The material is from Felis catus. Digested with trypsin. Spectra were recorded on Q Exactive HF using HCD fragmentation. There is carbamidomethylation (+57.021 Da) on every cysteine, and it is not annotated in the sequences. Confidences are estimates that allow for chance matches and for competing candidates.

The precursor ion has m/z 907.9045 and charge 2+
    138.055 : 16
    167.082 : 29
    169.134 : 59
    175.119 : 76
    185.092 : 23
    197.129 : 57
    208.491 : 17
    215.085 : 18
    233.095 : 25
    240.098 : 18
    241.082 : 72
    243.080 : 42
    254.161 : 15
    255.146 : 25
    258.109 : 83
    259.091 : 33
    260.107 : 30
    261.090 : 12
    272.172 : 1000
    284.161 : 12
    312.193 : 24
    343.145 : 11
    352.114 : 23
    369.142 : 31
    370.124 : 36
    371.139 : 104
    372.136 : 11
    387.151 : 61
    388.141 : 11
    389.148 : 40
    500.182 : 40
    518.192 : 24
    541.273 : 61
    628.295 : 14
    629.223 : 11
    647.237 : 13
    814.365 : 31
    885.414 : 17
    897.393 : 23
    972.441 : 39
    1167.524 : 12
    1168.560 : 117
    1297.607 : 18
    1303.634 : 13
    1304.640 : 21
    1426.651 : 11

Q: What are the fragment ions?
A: 175.119 -> y(1) +R; 272.172 -> y(2) +P; 541.273 -> y(5) +PGD; 814.365 -> y(8) +GSE; 885.414 -> y(9) +A; 972.441 -> y(10) +S; 1168.560 -> y(12) +PV; 1297.607 -> y(13) +E; 1426.651 -> y(14) +E; 261.090 -> b(2) +EM; 389.148 -> b(3) +Q; 518.192 -> b(4) +E; 647.237 -> b(5) +E; 254.161 -> y(2)-H2O; 255.146 -> y(2)-NH3; 243.080 -> b(2)-H2O; 371.139 -> b(3)-H2O; 500.182 -> b(4)-H2O; 629.223 -> b(5)-H2O; 233.095 -> a(2); 169.134 -> int(PV-CO); 197.129 -> int(PV); 240.098 -> int(QE-H2O); 241.082 -> int(EE-H2O); 258.109 -> int(QE); 259.091 -> int(EE); 260.107 -> int(MQ); 284.161 -> int(PVS); 369.142 -> int(QEE-H2O); 387.151 -> int(QEE)

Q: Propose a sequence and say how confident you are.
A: EMQEEPVSAGSEPGDPR
Estimated probability: 99%
Other candidates: n/a

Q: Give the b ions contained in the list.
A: b2, b3, b4 and b5.

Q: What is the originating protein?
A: Tankyrase 1-binding protein C-terminal domain-containing protein (TNKS1BP1, A0ABI7YJ91), residues 19 to 35.